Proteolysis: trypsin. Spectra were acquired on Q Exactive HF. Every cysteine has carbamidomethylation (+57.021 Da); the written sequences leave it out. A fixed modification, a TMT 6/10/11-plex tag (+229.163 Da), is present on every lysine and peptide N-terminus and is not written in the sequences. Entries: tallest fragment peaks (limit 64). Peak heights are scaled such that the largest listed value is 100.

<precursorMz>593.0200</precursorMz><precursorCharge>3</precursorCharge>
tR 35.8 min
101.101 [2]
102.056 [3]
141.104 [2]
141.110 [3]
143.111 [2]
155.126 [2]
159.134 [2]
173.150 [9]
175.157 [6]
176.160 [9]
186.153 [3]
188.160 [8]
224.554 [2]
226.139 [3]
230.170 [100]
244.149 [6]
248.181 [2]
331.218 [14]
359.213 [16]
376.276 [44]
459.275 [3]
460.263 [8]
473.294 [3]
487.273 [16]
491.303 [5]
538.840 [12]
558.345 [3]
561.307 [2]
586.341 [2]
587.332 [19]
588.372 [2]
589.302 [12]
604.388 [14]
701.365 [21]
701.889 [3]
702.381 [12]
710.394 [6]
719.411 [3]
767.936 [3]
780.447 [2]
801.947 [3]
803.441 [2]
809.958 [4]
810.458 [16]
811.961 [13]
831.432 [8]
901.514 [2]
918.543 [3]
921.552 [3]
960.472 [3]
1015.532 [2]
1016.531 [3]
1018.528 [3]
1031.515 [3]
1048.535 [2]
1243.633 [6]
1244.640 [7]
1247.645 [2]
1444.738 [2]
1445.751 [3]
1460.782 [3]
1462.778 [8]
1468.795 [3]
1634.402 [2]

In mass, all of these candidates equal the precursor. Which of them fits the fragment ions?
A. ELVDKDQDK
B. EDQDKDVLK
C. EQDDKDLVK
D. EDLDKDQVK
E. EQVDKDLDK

E fits best.

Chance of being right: 99%
Peaks accounted for: 230.170 -> tag ion, 376.276 -> y1, 701.365 -> b4, 587.332 -> b6^2+, 359.213 -> b1, 487.273 -> b2, 604.388 -> y3, 331.218 -> a1, 538.840 -> y5^2+, 702.381 -> y4-NH3, 491.303 -> y2, 473.294 -> y2-H2O, 719.411 -> y4, 558.345 -> a3, 102.056 -> imm. E, 459.275 -> a2, 586.341 -> b3